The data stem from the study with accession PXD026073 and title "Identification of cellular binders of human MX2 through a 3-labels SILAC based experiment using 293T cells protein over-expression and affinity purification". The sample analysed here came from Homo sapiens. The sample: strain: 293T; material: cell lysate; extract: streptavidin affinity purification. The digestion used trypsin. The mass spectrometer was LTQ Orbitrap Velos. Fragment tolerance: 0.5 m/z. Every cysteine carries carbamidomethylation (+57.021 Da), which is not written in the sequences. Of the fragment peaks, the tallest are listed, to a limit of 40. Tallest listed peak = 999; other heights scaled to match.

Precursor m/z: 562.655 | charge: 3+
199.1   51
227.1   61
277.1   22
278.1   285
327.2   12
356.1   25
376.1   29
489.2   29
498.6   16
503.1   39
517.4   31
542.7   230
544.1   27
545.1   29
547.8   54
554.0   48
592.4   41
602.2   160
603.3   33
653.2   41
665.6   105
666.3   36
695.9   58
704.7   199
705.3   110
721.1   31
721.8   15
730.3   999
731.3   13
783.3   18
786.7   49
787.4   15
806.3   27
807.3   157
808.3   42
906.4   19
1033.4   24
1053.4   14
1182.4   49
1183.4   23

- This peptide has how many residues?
  It contains 14 residues.

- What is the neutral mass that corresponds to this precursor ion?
  Neutral mass = 3 × (m/z − 1.00728) = 1684.943 Da.

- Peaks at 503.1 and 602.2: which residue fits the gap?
  The residue matching the gap of 99.1 is valine (V), residue mass 99.1.

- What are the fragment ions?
  278.1 = y2, 653.2 = y5, 542.7 = y9 2+, 592.4 = y10 2+, 665.6 = y11 2+, 730.3 = y12 2+, 786.7 = y13 2+, 227.1 = b2, 356.1 = b3, 503.1 = b4, 602.2 = b5, 1033.4 = b9, 517.4 = b9 2+, 704.7 = b12 2+, 376.1 = y3-NH3, 695.9 = b12-H2O 2+, 199.1 = a2, 603.3 = b5 iso1

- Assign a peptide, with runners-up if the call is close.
  IIEFVPTK(+4)TPYDPR(+6)
Reliability: high

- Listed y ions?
  y2, y5, y9, y10, y11, y12 and y13.

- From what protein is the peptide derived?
  Acetyl-CoA carboxylase 1 (ACACA, Q13085), residues 1922 to 1935.

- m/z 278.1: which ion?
  m/z 278.1 represents y2, namely the last 2 residues (PR), charge 1+.

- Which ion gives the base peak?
  The identity of the m/z 730.3 peak is y12 2+: the last 12 residues (EFVPTKTPYDPR), charge 2+.